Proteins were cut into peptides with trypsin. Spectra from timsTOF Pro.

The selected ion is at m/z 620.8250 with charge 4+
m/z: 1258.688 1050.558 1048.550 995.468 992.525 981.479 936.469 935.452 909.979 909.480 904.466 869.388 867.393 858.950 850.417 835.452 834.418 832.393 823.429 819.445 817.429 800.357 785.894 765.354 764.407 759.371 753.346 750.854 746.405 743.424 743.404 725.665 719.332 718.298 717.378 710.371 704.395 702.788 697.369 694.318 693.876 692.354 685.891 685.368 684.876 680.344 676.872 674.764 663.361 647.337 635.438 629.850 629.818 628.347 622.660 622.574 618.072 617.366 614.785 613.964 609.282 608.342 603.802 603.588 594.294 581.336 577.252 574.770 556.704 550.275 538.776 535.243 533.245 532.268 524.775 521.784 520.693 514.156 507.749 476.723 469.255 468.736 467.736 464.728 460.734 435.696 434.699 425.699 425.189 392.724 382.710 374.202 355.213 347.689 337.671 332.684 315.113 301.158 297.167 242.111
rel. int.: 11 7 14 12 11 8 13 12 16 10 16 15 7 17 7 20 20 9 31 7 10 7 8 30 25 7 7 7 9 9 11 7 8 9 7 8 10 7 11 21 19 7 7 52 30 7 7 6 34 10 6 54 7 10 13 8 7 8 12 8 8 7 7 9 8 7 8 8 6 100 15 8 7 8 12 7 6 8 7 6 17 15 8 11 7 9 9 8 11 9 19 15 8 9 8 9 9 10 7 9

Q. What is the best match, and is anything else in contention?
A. AHLNNITAC[Carbamidomethyl]VQPILTHLDNHAK (almost certain, 99%)

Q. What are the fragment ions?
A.
y3 355.213
b7^2 382.710
y4 469.255
y9^2 524.775
b5-18 532.268
b5-17 533.245
b10-18^2 538.776
b5 550.275
y11^2 629.850
b6 663.361
y6-17 680.344
y12-18^2 684.876
y12-17^2 685.368
y12^2 693.876
y6 697.369
y13^2 743.404
b7-18 746.405
b7 764.407
b8-18 817.429
y14^2 823.429
y7 834.418
b8 835.452
y15-17^2 850.417
y15^2 858.950
y16^2 909.480
y16^2 isotope 909.979
y8 935.452
b9 995.468
y9 1048.550
y11 1258.688

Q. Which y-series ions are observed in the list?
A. y3, y4, y6, y7, y8, y9, y11, y12, y13, y14, y15 and y16.

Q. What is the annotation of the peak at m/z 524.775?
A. The ion at m/z 524.775 is y9^2, corresponding to the last 9 residues (LTHLDNHAK), charge 2+.

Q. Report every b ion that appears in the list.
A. b5, b6, b7, b8 and b9.

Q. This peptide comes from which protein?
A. EFR3-like protein (EDS130_LOCUS12316, A0A814D967, Adineta ricciae), residues 263 to 284; number of other genes with the same peptide: 9.